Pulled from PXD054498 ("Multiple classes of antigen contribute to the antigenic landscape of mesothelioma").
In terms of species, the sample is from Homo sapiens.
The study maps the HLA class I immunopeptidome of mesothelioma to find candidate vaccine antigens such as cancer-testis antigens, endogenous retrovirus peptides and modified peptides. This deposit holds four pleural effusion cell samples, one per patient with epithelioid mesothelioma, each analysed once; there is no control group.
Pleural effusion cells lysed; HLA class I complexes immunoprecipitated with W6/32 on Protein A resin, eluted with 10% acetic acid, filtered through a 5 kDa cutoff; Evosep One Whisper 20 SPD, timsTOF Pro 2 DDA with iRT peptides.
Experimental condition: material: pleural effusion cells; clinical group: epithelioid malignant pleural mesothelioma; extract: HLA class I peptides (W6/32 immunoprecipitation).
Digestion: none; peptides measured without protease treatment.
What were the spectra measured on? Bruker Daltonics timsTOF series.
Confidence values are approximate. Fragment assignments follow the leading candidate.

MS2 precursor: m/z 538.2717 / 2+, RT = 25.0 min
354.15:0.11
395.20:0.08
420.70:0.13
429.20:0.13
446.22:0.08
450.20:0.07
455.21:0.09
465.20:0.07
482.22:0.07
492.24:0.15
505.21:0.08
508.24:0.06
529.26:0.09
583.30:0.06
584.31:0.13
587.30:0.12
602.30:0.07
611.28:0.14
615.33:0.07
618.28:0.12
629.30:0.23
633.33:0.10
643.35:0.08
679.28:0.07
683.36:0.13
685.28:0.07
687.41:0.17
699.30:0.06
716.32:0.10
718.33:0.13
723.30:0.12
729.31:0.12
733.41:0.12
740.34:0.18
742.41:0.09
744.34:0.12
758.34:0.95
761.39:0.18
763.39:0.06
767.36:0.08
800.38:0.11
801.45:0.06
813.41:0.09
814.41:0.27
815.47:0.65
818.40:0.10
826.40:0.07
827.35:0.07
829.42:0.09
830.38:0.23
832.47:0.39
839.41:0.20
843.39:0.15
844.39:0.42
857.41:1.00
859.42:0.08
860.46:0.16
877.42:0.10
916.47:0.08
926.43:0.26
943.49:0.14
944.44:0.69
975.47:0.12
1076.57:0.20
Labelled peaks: y_7 at 818.40; b_3 +KEH at 395.20; b_4 +S at 482.22; b_5 +F at 629.30; b_6 +E at 758.34; b_7 +V at 857.41; b_7++ at 429.20; b_8 +S at 944.44; y_7-H2O at 800.38; b_4-NH3 at 465.20; b_5-H2O at 611.28; b_6-H2O at 740.34; b_7-H2O at 839.41; b_7-NH3++ at 420.70; b_8-H2O at 926.43; a_7 at 829.42; precursor-H2O++ at 529.26
Possible identities:
1) KEHSFEVSL | 99%
Formula: C48H74N12O16
Precursor error: -5.3 ppm
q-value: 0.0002
Protein's organism: Homo sapiens